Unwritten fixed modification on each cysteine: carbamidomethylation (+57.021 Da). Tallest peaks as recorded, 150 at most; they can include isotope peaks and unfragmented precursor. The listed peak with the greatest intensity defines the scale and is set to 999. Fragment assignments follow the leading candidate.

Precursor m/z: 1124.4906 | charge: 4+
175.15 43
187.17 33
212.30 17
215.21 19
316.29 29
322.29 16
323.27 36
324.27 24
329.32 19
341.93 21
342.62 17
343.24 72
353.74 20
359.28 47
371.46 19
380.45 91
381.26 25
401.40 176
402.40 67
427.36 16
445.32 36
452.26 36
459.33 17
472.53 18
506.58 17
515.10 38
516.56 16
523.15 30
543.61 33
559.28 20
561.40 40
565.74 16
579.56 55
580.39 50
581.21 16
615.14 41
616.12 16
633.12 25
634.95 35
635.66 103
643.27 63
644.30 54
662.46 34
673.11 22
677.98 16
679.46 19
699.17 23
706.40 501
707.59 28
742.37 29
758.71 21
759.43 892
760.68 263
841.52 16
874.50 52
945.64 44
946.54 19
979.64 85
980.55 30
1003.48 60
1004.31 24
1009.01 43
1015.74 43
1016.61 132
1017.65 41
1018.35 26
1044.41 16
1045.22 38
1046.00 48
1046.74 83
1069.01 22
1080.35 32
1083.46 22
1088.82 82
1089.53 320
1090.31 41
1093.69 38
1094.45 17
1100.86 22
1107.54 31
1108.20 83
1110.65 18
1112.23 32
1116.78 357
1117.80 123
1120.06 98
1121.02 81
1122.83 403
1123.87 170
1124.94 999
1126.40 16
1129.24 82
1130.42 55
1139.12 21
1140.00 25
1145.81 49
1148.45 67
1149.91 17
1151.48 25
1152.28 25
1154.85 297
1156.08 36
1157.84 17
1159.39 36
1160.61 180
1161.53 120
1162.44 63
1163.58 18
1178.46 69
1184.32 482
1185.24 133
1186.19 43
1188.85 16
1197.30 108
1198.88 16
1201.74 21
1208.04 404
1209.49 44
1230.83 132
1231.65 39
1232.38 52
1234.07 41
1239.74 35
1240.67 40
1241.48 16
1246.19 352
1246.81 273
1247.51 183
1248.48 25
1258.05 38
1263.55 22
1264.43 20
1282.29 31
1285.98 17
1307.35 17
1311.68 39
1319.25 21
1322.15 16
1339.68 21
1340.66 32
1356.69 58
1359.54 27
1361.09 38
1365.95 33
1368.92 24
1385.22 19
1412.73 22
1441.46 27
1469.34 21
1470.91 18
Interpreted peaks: 175.15 y1, 401.40 y3, 561.40 y4, 662.46 y5, 759.43 y6, 380.45 y6 2+, 874.50 y7, 945.64 y8, 1016.61 y9, 1230.83 y11, 343.24 b3, 635.66 b5, 706.40 b6, 1197.30 b21 2+, 1246.81 b22 2+, 979.64 b25 3+, 1089.53 b28 3+, 1160.61 b30 3+, 1184.32 b31 3+, 1208.04 b32 3+, 1120.06 p-H2O 4+, 707.59 b6 isotope, 946.54 y8 isotope, 1017.65 y9 isotope, 1231.65 y11 isotope
Proposed peptide: RADYEAPPQEAGVQCSCQHHAVWEEAQ[Deamidated]ETLAADPTCPER
Match probability: 35%
Other contenders: RADYEAPPQEAGVQCSCQHHAVWEEAQETLAADPTCPER isolated at M+1 [25%]; RADYEAPPQEAGVQCSCQ[Deamidated]HHAVWEEAQETLAADPTCPER [10%]; RADYEAPPQEAGVQ[Deamidated]CSCQHHAVWEEAQETLAADPTCPER [10%]; another sequence or form [20%]

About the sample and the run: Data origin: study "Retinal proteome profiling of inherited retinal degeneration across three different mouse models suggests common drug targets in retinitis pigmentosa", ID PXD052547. The sample comes from Mus musculus. Experimental condition: material: retina; genotype: RhoP23H/WT heterozygous; health: retinitis pigmentosa model (autosomal dominant). The peptides come from proteins digested with trypsin. Recorded with HCD fragmentation (instrument: Orbitrap Fusion Lumos). Fragments were measured at unit resolution, so match them within 0.5 m/z.